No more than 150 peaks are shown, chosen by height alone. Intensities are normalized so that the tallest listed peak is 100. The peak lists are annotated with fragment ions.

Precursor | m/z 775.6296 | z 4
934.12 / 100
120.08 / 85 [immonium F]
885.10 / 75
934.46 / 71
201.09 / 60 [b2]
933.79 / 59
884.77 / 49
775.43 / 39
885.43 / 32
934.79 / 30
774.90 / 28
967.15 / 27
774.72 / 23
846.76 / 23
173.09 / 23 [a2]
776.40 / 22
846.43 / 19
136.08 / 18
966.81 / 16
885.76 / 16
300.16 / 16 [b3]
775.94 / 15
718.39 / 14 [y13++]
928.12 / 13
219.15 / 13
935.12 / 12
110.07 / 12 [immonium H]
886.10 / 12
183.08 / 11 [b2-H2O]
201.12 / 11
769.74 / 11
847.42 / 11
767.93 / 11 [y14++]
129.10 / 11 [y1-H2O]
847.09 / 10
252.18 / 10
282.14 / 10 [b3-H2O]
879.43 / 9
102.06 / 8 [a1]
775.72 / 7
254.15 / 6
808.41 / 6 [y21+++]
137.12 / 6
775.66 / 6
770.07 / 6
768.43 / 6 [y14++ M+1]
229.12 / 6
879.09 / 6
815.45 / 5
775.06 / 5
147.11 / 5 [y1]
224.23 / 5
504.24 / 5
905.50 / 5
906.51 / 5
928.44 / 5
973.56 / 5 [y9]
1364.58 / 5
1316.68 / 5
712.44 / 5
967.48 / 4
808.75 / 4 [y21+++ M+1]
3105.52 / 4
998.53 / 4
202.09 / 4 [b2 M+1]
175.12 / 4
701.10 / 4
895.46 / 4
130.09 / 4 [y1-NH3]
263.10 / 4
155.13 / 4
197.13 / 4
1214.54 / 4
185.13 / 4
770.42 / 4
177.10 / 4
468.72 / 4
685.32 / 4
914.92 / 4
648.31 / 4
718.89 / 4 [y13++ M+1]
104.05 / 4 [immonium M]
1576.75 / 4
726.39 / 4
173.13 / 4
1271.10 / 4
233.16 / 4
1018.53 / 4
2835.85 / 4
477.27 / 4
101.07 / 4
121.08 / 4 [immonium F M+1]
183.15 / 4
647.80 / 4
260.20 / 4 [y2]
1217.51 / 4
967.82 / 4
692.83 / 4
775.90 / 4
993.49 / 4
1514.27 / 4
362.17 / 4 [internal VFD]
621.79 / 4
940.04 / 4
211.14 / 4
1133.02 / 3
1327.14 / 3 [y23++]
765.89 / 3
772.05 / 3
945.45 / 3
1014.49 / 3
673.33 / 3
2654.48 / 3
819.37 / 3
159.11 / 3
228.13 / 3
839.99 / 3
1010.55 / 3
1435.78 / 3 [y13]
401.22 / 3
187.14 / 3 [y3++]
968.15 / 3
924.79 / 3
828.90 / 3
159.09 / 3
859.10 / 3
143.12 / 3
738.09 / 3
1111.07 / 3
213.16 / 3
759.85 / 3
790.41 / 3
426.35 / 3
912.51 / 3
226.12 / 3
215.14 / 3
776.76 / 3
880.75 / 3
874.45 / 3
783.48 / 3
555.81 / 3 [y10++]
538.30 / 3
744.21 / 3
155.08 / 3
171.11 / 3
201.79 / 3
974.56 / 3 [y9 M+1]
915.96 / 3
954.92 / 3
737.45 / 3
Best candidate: EAVFDDDMEQ(deam)LRDVPIDHSDLVADLLK
Est. probability: 55%
Alternative assignments: EAVFDDDMEQLRDVPIDHSDLVADLLK isolated at M+1 (prob. 35%)
Either deamidation, or the instrument picked a heavier isotope.
Source protein: CLIP-associating protein 1 (CLASP1, Q7Z460)
Residues: 1283-1309

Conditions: The sample material stems from Homo sapiens. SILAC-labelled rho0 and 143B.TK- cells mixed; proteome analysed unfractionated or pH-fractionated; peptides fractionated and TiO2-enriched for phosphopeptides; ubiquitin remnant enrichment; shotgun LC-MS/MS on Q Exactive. Sample conditions: material: cells; strain: 143B.TK- and its rho0 derivative (mixed); method: SILAC labelling, Q Exactive; silac mix: rho0 cells versus parental 143B.TK- cells. Digestion of the proteins employed trypsin. How were the ions fragmented? By HCD.